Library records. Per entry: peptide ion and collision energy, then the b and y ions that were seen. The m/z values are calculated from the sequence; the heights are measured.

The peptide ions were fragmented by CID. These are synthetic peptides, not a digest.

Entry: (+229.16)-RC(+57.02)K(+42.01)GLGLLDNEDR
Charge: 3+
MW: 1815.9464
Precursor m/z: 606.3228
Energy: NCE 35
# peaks
[175.1190] 40 <y1>
[273.6546] 20 <b2 2+>
[290.1459] 110 <y2>
[358.7074] 30 <b3 2+>
[386.2713] 20 <b1>
[387.2181] 30 <b4 2+>
[443.7602] 80 <b5 2+>
[472.2709] 140 <b6 2+>
[528.8129] 170 <b7 2+>
[533.2314] 330 <y4>
[546.3019] 60 <b2>
[551.2804] 20 <y10 2+>
[585.3549] 190 <b8 2+>
[642.8684] 1000 <b9 2+>
[648.2584] 130 <y5>
[699.8899] 120 <b10 2+>
[716.4075] 20 <b3>
[761.3424] 130 <y6>
[764.4112] 470 <b11 2+>
[773.4290] 30 <b4>
[821.9246] 810 <b12 2+>
[874.4265] 30 <y7>
[886.5130] 20 <b5>
[931.4479] 80 <y8>
[943.5345] 30 <b6>
[1044.5320] 10 <y9>
[1056.6185] 30 <b7>
[1101.5535] 20 <y10>

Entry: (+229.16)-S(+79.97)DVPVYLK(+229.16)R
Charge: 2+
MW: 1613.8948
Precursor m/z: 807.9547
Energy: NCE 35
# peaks
[397.1686] 100 <b1>
[502.8264] 70 <y6 2+>
[512.1955] 460 <b2>
[532.3768] 80 <y2>
[552.3605] 600 <y7 2+>
[609.8740] 130 <y8 2+>
[611.2639] 440 <b3>
[645.4609] 100 <y3>
[708.3167] 20 <b4>
[720.8988] 60 <b8 2+>
[907.5927] 30 <y5>
[970.4484] 50 <b6>
[1004.6454] 810 <y6>
[1083.5325] 40 <b7>
[1103.7139] 1000 <y7>
[1218.7407] 200 <y8>
[1440.7904] 50 <b8>

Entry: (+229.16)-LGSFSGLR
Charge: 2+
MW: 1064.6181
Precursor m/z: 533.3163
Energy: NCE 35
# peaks
[175.1190] 260 <y1>
[288.2030] 20 <y2>
[343.2543] 340 <b1>
[345.2245] 60 <y3>
[362.1928] 60 <y7 2+>
[400.2757] 100 <b2>
[432.2565] 140 <y4>
[487.3078] 240 <b3>
[579.3250] 80 <y5>
[634.3762] 240 <b4>
[666.3569] 120 <y6>
[721.4082] 420 <b5>
[723.3784] 920 <y7>
[778.4297] 1000 <b6>
[891.5137] 740 <b7>

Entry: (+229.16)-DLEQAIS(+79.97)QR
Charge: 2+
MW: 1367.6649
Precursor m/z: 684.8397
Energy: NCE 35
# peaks
[303.1775] 300 <y2>
[345.1971] 170 <b1>
[456.2028] 10 <y7 2+>
[458.2812] 100 <b2>
[470.1759] 160 <y3>
[512.7448] 60 <y8 2+>
[583.2599] 20 <y4>
[587.3238] 1000 <b3>
[654.2971] 300 <y5>
[715.3824] 140 <b4>
[782.3557] 20 <y6>
[786.4195] 120 <b5>
[899.5035] 290 <b6>
[911.3983] 40 <y7>
[1024.4823] 120 <y8>
[1194.5605] 30 <b8>